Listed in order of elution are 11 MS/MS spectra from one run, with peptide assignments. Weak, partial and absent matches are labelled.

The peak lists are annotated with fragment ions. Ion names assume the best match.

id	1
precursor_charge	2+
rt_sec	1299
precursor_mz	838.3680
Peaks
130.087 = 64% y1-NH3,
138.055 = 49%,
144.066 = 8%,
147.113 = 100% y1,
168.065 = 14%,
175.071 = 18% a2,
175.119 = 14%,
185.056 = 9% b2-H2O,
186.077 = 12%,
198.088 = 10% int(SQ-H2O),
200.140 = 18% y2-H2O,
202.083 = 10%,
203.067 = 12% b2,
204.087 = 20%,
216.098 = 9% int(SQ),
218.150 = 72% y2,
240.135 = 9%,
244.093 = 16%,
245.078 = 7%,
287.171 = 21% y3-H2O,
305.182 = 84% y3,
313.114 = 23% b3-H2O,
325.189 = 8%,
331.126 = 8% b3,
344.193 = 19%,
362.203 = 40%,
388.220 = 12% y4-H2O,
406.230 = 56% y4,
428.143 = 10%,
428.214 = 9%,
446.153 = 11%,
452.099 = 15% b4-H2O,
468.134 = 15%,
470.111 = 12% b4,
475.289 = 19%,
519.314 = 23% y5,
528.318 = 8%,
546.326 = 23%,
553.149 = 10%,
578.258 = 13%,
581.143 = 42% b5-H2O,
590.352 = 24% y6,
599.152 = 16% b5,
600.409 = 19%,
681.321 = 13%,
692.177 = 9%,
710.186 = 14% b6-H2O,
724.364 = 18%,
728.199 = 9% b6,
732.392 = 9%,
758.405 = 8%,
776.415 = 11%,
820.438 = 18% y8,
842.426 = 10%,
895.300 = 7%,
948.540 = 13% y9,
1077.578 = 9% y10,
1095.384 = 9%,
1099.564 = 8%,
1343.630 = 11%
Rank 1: DSQDEEKTEALTSAK plus an aluminium ion in place of three protons (+23.958 Da), site not determined
Estimated confidence: 90%
Precursor neutral mass: 1674.721 Da

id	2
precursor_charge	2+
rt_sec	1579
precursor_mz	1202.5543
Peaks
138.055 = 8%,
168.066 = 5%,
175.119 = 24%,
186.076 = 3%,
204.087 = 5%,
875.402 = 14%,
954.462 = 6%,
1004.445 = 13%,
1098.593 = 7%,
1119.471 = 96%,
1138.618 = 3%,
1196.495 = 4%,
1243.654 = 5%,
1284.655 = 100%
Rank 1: unassigned
Precursor neutral mass: 2403.094 Da

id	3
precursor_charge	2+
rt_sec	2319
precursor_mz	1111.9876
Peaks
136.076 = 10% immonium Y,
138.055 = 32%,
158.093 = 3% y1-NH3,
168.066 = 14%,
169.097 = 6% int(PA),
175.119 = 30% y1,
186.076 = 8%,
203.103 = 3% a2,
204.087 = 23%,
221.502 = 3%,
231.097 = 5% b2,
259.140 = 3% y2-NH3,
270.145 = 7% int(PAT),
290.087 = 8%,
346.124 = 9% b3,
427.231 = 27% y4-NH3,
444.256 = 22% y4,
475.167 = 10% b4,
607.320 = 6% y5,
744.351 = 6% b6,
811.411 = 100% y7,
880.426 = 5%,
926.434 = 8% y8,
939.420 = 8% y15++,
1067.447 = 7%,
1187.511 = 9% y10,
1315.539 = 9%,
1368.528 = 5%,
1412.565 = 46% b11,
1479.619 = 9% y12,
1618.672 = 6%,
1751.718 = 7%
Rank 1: TEDEIRYEC[Carbamidomethyl]TN[Deamidated]GFYPATR
Estimated confidence: 99%
PTMs: carbamidomethylation on C9 and deamidation on N11 | Theoretical neutral mass: 2221.9586 Da | Precursor mass error: +0.9 ppm | Matched intensity: 72% | Cleavages seen: 10 of 17 | Precursor neutral mass: 2221.961 Da

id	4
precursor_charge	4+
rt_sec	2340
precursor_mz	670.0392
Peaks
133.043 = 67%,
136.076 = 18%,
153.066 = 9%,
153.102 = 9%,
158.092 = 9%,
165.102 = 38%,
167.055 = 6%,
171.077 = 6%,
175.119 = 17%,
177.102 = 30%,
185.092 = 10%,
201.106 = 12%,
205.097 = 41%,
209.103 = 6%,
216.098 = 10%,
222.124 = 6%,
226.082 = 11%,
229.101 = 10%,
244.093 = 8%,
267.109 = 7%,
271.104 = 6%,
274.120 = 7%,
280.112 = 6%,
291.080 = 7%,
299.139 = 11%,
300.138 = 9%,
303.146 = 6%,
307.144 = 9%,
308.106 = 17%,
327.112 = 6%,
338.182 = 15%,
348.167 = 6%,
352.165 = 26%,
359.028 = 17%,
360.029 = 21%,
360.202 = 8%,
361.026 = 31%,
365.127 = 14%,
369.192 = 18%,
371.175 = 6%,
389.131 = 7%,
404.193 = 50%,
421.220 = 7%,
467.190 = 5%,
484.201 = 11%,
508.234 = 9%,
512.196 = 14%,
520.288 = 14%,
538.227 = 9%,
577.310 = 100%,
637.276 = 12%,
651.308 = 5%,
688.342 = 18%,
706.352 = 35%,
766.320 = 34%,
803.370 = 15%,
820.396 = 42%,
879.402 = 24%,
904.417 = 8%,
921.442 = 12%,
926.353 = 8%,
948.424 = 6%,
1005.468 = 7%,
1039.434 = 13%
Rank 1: unknown
Precursor neutral mass: 2676.128 Da

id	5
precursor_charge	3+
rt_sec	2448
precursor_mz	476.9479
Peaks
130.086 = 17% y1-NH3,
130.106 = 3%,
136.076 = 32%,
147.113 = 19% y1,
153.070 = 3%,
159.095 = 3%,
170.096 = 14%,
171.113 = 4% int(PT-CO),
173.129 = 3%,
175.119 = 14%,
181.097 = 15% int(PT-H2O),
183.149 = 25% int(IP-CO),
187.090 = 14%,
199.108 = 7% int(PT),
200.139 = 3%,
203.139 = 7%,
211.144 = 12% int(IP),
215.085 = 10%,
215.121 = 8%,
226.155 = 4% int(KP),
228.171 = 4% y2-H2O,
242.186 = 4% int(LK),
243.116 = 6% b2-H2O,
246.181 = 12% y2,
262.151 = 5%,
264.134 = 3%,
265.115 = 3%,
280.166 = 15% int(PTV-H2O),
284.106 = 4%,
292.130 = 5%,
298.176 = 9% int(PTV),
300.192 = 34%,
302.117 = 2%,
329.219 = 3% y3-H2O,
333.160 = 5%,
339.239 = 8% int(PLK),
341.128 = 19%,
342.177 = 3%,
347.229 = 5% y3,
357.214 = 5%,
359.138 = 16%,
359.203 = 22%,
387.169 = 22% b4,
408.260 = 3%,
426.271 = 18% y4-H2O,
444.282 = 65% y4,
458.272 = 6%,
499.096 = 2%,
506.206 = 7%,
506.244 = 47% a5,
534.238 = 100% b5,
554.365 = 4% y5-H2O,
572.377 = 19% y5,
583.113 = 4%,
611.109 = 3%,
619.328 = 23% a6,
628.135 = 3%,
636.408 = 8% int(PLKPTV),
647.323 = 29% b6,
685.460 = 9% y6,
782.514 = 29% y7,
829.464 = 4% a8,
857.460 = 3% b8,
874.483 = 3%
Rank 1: M[Oxidation]IS[Dehydrated]GFIPLKPTVK
Estimated confidence: 70%
Precursor neutral mass: 1427.822 Da

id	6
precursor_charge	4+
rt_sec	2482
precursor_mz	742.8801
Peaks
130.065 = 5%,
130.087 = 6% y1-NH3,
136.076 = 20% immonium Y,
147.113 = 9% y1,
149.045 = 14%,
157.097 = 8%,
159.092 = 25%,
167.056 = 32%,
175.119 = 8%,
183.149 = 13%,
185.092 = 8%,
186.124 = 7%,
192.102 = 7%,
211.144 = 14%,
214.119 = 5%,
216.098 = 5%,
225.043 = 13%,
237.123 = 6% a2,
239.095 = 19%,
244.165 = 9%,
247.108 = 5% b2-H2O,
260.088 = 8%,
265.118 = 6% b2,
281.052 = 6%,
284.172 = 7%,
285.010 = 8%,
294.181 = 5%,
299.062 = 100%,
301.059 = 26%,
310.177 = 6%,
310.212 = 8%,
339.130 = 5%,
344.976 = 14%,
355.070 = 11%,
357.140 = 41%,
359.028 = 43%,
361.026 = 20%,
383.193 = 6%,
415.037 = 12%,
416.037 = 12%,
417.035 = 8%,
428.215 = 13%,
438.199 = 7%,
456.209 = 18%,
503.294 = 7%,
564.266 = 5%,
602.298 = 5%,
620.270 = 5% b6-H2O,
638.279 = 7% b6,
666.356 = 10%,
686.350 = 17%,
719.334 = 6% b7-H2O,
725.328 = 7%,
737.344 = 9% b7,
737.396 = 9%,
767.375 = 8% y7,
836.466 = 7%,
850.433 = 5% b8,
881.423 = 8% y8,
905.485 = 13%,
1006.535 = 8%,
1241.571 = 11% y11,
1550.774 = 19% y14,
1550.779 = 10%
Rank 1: YTASSQVLLPSGDVPLVC[Carbamidomethyl]TVNHSN[Ammonia-loss]GNKK
Estimated confidence: 20%
Close rivals: YTASSQVLLPSGDVPLVC[Carbamidomethyl]TVNHSNGN[Ammonia-loss]KK, probability 20%
Same sequence; the site is what is uncertain.
Precursor neutral mass: 2967.491 Da

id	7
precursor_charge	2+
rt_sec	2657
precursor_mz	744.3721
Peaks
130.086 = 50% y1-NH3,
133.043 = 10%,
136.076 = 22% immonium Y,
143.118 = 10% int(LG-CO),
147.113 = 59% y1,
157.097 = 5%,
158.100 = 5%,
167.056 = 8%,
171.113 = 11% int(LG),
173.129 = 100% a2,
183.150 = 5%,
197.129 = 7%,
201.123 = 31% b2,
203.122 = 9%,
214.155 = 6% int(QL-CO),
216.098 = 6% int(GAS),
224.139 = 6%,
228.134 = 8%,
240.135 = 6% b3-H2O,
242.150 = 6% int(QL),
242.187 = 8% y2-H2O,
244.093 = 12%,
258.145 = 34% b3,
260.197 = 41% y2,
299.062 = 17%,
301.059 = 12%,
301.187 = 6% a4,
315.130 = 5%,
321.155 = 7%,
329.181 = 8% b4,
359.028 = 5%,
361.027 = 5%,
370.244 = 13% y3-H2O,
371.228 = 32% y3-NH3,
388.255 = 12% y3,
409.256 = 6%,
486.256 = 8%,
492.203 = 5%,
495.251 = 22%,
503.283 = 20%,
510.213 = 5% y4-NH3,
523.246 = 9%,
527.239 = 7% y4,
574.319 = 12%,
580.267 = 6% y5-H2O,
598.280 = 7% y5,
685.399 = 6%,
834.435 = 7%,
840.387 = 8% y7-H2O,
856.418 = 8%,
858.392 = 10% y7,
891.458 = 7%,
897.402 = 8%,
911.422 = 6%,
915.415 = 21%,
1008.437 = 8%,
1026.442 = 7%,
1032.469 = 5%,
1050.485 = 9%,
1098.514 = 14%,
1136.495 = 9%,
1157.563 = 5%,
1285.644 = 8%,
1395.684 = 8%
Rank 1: SLGASLTPYADQLK with an aluminium ion in place of three protons (+23.958 Da) (unlocalised)
Estimated confidence: 90%
Precursor neutral mass: 1486.730 Da

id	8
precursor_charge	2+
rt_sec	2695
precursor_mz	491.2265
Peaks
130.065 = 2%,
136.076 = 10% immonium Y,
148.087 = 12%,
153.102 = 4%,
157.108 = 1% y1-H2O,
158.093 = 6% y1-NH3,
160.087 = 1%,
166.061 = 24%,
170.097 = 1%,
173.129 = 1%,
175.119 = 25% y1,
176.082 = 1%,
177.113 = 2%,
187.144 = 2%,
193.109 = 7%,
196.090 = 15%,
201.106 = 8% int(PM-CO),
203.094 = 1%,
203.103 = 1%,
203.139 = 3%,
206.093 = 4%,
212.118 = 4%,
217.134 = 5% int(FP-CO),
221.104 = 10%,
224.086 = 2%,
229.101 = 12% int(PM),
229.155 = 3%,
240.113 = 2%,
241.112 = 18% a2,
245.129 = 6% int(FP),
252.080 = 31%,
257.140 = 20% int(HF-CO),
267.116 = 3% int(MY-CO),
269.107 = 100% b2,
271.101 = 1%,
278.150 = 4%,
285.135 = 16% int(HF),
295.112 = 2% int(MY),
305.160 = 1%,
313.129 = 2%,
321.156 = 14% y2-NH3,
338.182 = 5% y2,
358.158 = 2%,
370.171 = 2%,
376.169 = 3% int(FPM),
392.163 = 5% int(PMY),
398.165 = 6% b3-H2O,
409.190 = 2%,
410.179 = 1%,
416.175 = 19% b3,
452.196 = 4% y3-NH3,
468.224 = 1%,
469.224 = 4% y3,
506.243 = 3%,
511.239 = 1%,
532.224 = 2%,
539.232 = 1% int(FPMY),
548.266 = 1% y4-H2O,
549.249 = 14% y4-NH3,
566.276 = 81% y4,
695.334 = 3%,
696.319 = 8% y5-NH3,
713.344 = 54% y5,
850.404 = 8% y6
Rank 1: MHFPMYR
Estimated confidence: 99%
PTMs: none | Theoretical neutral mass: 980.4361 Da | Precursor mass error: +2.4 ppm | Matched intensity: 74% | Cleavages seen: 6 of 6 | Precursor neutral mass: 980.438 Da | Termini: one end was not made by the enzyme

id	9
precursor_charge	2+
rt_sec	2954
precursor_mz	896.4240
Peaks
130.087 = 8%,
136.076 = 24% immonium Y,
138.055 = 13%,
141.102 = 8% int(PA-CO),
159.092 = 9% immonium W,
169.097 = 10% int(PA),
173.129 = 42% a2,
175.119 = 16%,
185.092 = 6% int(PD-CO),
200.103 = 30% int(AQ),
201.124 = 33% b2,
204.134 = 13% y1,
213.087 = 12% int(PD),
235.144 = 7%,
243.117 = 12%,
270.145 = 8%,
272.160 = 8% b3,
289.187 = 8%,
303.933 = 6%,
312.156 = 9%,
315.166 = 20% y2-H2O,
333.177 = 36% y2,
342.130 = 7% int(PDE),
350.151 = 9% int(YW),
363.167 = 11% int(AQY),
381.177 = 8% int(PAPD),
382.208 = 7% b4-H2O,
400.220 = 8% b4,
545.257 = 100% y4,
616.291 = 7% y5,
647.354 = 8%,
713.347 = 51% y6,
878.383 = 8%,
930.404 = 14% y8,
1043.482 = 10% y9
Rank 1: SIAQYWLGC[Carbamidomethyl]PAPDEK[Carbamidomethyl]
Estimated confidence: 40%
Close rivals: SIAQYWLGC[Carbamidomethyl]PAPDE[Carbamidomethyl]K, probability 30%
Same sequence; the site is what is uncertain.
Precursor neutral mass: 1790.833 Da

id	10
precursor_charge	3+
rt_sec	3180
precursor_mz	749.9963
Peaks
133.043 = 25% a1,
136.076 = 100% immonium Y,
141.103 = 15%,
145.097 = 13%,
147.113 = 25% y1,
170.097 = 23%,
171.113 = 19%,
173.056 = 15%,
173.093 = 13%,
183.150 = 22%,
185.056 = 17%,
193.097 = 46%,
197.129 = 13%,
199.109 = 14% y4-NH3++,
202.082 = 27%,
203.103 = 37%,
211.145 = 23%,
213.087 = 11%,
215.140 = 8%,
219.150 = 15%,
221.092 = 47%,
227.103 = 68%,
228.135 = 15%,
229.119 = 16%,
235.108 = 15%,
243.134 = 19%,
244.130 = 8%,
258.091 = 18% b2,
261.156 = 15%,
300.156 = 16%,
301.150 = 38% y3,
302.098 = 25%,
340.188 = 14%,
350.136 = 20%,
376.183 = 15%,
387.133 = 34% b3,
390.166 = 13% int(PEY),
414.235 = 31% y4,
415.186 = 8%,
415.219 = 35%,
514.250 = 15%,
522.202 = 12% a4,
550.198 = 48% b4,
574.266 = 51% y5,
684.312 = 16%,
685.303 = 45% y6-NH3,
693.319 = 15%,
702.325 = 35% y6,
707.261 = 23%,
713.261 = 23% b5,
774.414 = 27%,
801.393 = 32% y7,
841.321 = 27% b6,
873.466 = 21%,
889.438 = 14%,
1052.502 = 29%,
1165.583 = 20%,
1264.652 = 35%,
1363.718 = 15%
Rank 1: C[Carbamidomethyl]PEYYQLDGSSFVQC[Carbamidomethyl]IN[Ammonia-loss]GK
Estimated confidence: 70%
Precursor neutral mass: 2246.967 Da

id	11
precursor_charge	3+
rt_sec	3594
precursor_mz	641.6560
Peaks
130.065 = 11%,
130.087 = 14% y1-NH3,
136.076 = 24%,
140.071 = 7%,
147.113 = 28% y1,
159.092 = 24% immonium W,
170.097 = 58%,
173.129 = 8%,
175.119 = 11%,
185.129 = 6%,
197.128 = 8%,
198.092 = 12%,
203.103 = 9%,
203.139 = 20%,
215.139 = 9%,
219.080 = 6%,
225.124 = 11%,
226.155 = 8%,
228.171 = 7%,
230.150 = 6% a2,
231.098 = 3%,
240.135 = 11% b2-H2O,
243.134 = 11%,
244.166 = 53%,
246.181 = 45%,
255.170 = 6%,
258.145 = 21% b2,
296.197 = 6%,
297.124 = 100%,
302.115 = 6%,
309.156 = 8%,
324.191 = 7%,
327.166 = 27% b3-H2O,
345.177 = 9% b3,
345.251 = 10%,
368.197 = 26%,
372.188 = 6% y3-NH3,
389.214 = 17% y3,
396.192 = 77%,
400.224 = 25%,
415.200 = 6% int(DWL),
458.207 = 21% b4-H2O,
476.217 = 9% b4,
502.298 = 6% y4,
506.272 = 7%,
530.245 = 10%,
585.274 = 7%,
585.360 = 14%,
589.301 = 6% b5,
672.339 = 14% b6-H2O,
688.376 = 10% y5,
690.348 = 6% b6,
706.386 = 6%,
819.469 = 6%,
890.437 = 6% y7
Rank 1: [Carbamidomethyl]-VTSMLTITESDWLNQK
Estimated confidence: 70%
Precursor neutral mass: 1921.946 Da

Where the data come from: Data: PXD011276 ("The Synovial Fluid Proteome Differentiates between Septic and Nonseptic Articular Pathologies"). The origin of the sample is Equus caballus. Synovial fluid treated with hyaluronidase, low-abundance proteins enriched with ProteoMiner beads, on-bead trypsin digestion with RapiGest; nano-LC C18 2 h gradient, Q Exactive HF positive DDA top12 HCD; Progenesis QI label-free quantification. Sample conditions: material: synovial fluid; health: osteochondrosis; extract: ProteoMiner low-abundance protein enrichment, on-bead tryptic digest. Cleaved with trypsin.